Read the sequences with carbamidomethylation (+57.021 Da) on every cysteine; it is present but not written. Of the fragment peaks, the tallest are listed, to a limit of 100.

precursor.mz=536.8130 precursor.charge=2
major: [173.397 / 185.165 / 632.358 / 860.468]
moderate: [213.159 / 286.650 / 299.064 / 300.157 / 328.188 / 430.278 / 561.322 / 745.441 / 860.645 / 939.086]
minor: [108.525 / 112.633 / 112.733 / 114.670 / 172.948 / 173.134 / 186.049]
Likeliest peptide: LVDLAMVVGR
Confidence: confident, 99%
Other candidates: none close
Calculated mass: 1071.6111 Da | Mass error: +0.4 ppm | Bonds covered: 5 of 9 | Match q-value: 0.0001 | Protein: Glyceraldehyde-3-phosphate dehydrogenase 2 (gap2, A0A0D8FX59) | Organism: Ferrimicrobium acidiphilum | Residues whose order the peaks leave open: L1-V2, V7-R10
Peaks accounted for: a(2) = 185.165 | b(2) = 213.159 | int DLA = 300.157 | b(3) = 328.188 | y(4) = 430.278 | y(5) = 561.322 | y(6) = 632.358 | y(7) = 745.441 | y(8) = 860.468

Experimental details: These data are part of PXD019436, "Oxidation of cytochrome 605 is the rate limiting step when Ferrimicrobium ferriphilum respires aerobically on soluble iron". The material is from Ferrimicrobium acidiphilum DSM 19497. Experimental condition: run type: fraction series; strain: DSM 19497; material: cells; fraction: basic reverse phase fraction 04. For digestion, trypsin was used. The instrument in this experiment was Orbitrap Fusion; ions were fragmented by HCD.